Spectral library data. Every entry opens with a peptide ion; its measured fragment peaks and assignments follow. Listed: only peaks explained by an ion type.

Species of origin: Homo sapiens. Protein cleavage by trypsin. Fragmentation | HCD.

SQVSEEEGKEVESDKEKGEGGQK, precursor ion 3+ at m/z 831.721
1) 102.055|3 [immonium E]
2) 129.102|37 [y1-H2O]
3) 147.113|7 [y1]
4) 199.071|7 [b2-NH3]
5) 216.097|100 [b2]
6) 258.143|4 [y2-NH3]
7) 298.139|2 [b3-NH3]
8) 315.165|19 [b3]
9) 384.187|2 [b4-H2O]
10) 389.214|3 [y4]
11) 402.196|3 [b4]
12) 480.757|8 [y9++]
13) 575.276|4 [y6]
14) 727.001|3 [y20+++]
15) 760.022|5 [y21+++]
16) 760.362|15 [y14++]
17) 825.722|2 [parent-H2O+++]
18) 852.921|6 [y16++]
19) 853.422|7 [y16++ 13C]
20) 917.442|7 [y17++]
21) 981.965|7 [y18++]
22) 982.467|13 [y18++ 13C]
23) 1046.483|8 [y19++]
24) 1080.990|6 [y20-H2O++]
25) 1090.000|43 [y20++]
26) 1139.535|32 [y21++]
27) 1162.562|2 [y11]
Probability: 99%

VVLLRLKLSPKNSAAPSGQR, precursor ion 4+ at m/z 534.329
1) 157.098|4 [internal-SP-CO]
2) 171.150|47 [a2]
3) 175.120|12 [y1]
4) 185.093|4 [internal-SP]
5) 199.145|18 [b2]
6) 226.156|12 [internal-PK]
7) 272.647|29 [y5++]
8) 273.120|3 [internal-NSA]
9) 312.230|3 [b3]
10) 360.201|15 [y3]
11) 370.174|3 [internal-PSGQ]
12) 383.280|4 [internal-LLR]
13) 429.225|2 [y4-H2O]
14) 447.234|46 [y4]
15) 498.270|4 [internal-PKNSA]
16) 508.265|3 [y10++]
17) 526.278|6 [y5-H2O]
18) 527.262|7 [y5-NH3]
19) 544.287|100 [y5]
20) 569.307|9 [internal-PKNSAA]
21) 581.418|4 [b5]
22) 615.325|22 [y6]
23) 646.055|7 [y18+++]
24) 686.361|9 [y7]
25) 773.393|11 [y8]
26) 796.007|3 [b15++]
27) 822.599|7 [b7]
28) 887.439|11 [y9]
29) 917.668|3 [b8-H2O]
30) 935.683|4 [b8]
31) 1004.704|4 [b9-H2O]
32) 1005.695|3 [b9-NH3]
33) 1022.709|3 [b9]
Probability: 99%

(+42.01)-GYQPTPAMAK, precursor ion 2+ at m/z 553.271
1) 129.102|3 [y1-H2O]
2) 136.076|100 [immonium Y]
3) 147.113|1 [y1]
4) 181.097|6 [internal-PT-H2O]
5) 199.107|1 [internal-PT]
6) 218.150|4 [y2]
7) 235.108|4 [a2]
8) 263.102|28 [b2]
9) 292.129|30 [internal-YQ]
10) 300.137|1 [internal-PAM]
11) 349.191|1 [y3]
12) 367.199|2 [internal-PTPA]
13) 371.174|2 [internal-PAMA]
14) 391.162|3 [b3]
15) 413.219|1 [y8-H2O++]
16) 420.225|1 [y4]
17) 498.237|1 [internal-PTPAM]
18) 517.280|22 [y5]
19) 569.273|3 [internal-PTPAMA]
20) 618.328|2 [y6]
21) 697.368|10 [y7-H2O]
22) 715.380|87 [y7]
23) 826.411|9 [y8-NH3]
Probability: 99%

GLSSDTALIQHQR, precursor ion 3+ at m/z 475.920
1) 143.118|100 [a2]
2) 171.113|26 [b2]
3) 175.119|12 [y1]
4) 272.088|8 [internal-SSD-H2O]
5) 290.099|6 [internal-SSD]
6) 303.178|12 [y2]
7) 391.147|6 [internal-SSDT]
8) 440.237|23 [y3]
9) 551.271|6 [y4-NH3]
10) 568.296|43 [y4]
11) 628.325|4 [y11++]
12) 681.380|43 [y5]
13) 794.464|34 [y6]
14) 865.502|17 [y7]
15) 966.547|6 [y8]
16) 1081.568|5 [y9]
Probability: 99%

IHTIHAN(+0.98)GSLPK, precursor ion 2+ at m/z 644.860
1) 110.072|17 [immonium H]
2) 129.103|18 [y1-H2O]
3) 130.087|3 [y1-NH3]
4) 147.114|14 [y1]
5) 223.157|18 [a2]
6) 226.156|21 [y2-H2O]
7) 239.115|13 [internal-HT]
8) 244.167|99 [y2]
9) 251.152|100 [b2]
10) 334.190|19 [b3-H2O]
11) 352.200|33 [b3]
12) 357.252|3 [y3]
13) 412.719|6 [y8++]
14) 447.275|11 [b4-H2O]
15) 457.731|5 [b9-H2O++]
16) 466.734|5 [b9++]
17) 501.307|31 [y5]
18) 514.271|4 [b10-H2O++]
19) 519.786|10 [y10++]
20) 579.313|23 [y11-H2O++]
21) 588.317|45 [y11++]
22) 602.346|7 [b5]
23) 616.336|9 [y6]
24) 635.853|50 [parent-H2O++]
25) 687.373|25 [y7]
26) 770.403|4 [b7-H2O]
27) 788.413|9 [b7]
28) 806.419|2 [y8-H2O]
29) 824.432|46 [y8]
30) 914.457|17 [b9-H2O]
31) 932.460|12 [b9]
32) 937.514|33 [y9]
33) 1017.550|9 [a10]
34) 1020.555|12 [y10-H2O]
35) 1027.539|28 [b10-H2O]
36) 1038.564|93 [y10]
37) 1045.547|19 [b10]
Probability: 99%

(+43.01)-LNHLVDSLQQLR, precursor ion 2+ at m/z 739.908
1) 223.155|4 [internal-HL-CO]
2) 224.114|3 [internal-NH-CO]
3) 251.150|8 [internal-HL]
4) 252.109|9 [internal-NH]
5) 288.200|4 [y2]
6) 365.192|18 [internal-NHL]
7) 380.203|19 [a3]
8) 391.172|9 [b3-NH3]
9) 408.198|50 [b3]
10) 416.262|6 [y3]
11) 493.289|6 [a4]
12) 504.256|8 [b4-NH3]
13) 521.282|31 [b4]
14) 544.320|9 [y4]
15) 604.840|41 [y10++]
16) 620.350|13 [b5]
17) 653.349|5 [y11-NH3++]
18) 657.405|6 [y5]
19) 661.861|18 [y11++]
20) 730.902|4 [parent-H2O++]
21) 731.394|27 [parent-NH3++]
22) 735.375|8 [b6]
23) 744.434|33 [y6]
24) 859.461|61 [y7]
25) 958.529|100 [y8]
26) 1071.613|55 [y9]
27) 1208.671|9 [y10]
Probability: 99%